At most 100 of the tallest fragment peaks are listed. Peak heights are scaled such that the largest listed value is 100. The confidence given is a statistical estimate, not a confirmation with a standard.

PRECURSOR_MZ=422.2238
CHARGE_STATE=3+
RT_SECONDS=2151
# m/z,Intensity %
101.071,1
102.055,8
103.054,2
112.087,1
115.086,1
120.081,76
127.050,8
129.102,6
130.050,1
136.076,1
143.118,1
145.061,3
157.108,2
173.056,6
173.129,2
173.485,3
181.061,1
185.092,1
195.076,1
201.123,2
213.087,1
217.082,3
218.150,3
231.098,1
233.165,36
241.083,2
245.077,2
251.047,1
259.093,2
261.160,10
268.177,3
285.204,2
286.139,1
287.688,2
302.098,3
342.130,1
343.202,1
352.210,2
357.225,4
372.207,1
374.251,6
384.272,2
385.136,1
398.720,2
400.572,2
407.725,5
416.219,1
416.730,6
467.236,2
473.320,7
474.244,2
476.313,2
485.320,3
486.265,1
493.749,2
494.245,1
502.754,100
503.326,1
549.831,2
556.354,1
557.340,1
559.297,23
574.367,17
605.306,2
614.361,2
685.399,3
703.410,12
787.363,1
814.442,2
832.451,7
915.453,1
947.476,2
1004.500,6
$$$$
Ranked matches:
1) FLGDEETVRKA (0.99)
Formula: C55H89N15O19 | Calculated monoisotopic mass: 1263.6459 Da | Precursor error: +2.9 ppm | Cleavages seen: 9 of 10 | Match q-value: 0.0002 | Stretches of unproven order: K10-A11
What each peak is:
| m/z | ion |
|---|---|
| 102.055 | E immonium |
| 112.087 | R-NH3 immonium |
| 120.081 | F immonium |
| 145.061 | int(GD-CO) |
| 173.056 | int(GD) |
| 201.123 | y2-NH3+ |
| 213.087 | int(ET-H2O) |
| 217.082 | int(DE-CO) |
| 218.150 | y2+ |
| 231.098 | int(ET) |
| 233.165 | a2+ |
| 241.083 | int(EE-H2O) |
| 245.077 | int(DE) |
| 259.093 | int(EE) |
| 261.160 | b2+ |
| 285.204 | int(RK) |
| 286.139 | int(LGD) |
| 287.688 | y5++ |
| 302.098 | int(GDE) |
| 343.202 | y6-H2O++ |
| 352.210 | y6++ |
| 357.225 | y3-NH3+ |
| 374.251 | y3+ |
| 384.272 | int(VRK) |
| 407.725 | y7-H2O++ |
| 416.219 | p-H2O+++ |
| 416.730 | y7++ |
| 473.320 | y4+ |
| 474.244 | y8++ |
| 485.320 | int(TVRK) |
| 486.265 | int(ETVR) |
| 493.749 | y9-H2O++ |
| 494.245 | y9-NH3++ |
| 502.754 | y9++ |
| 556.354 | y5-H2O+ |
| 557.340 | y5-NH3+ |
| 559.297 | y10++ |
| 574.367 | y5+ |
| 685.399 | y6-H2O+ |
| 703.410 | y6+ |
| 814.442 | y7-H2O+ |
| 832.451 | y7+ |
| 947.476 | y8+ |
| 1004.500 | y9+ |

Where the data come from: Origin (species): Homo sapiens. The study characterises the HLA class I immunopeptidome of an Ewing sarcoma cell line expressing HLA-A*02:01 to find presented epitopes of the tumour-associated antigen LOXHD1. Cells were analysed before and after interferon gamma exposure, and the eluted peptides were fractionated into pools before LC-MS. The analysis was done without digesting the sample with a protease. Fragmentation was carried out by HCD, with Orbitrap Fusion as the instrument.